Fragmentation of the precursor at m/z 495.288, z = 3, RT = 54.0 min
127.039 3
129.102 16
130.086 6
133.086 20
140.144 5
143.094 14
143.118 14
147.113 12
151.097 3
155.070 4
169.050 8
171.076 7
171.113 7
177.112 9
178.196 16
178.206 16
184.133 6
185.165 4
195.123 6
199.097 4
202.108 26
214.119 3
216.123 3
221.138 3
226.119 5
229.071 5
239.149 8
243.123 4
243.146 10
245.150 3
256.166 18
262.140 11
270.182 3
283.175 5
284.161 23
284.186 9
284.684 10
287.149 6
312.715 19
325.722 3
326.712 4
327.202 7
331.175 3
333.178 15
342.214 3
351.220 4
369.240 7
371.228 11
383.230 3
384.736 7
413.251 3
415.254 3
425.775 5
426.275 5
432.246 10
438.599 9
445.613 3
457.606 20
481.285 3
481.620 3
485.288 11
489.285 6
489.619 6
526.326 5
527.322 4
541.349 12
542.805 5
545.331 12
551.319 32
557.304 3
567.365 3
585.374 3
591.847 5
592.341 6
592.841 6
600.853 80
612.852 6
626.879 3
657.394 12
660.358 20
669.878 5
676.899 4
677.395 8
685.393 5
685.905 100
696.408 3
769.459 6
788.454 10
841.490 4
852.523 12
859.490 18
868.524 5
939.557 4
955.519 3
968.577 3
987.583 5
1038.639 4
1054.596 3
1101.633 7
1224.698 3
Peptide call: [Acetyl]-AGLVNKAKDLVADK - 0.99
Formula: C65H114N18O21
Monoisotopic mass: 1482.8406 Da
Bonds covered: 13 of 13
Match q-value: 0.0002
Source protein: Water stress and hypersensitive response domain-containing protein (LOC112275065, A9TUE2)
Taxon: Physcomitrium patens
Order not fixed by the main ion series: none
Matched peaks: 129.102 (y1-18), 130.086 (y1-17), 143.118 (internal-GL-28), 147.113 (y1), 171.076 (b2), 171.113 (internal-GL), 214.119 (internal-VN), 243.146 (internal-NK), 256.166 (a3), 262.140 (y2), 270.182 (internal-GLV), 284.161 (b3), 327.202 (internal-LVN), 333.178 (y3), 342.214 (internal-VNK), 383.230 (b4), 413.251 (internal-VNKA), 432.246 (y4), 438.599 (y12^3+), 457.606 (y13^3+), 485.288 (y9-18^2+), 489.285 (p-18^3+), 489.619 (p-18^3+ isotope), 527.322 (y5-18), 542.805 (y10-17^2+), 545.331 (y5), 551.319 (y10^2+), 591.847 (y11-18^2+), 592.341 (y11-17^2+), 592.841 (y11-17^2+ isotope), 600.853 (y11^2+), 657.394 (y12^2+), 660.358 (y6), 676.899 (y13-18^2+), 677.395 (y13-17^2+), 685.905 (y13^2+), 696.408 (b7), 788.454 (y7), 859.490 (y8), 987.583 (y9), 1101.633 (y10)

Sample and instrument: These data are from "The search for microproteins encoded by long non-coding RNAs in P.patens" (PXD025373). This one is from Physcomitrium patens. Recorded for this sample: material: gametophore; extract: endogenous peptides. Note that the peptides were measured with no protease digestion. Instrument = Q Exactive HF; fragmentation = HCD.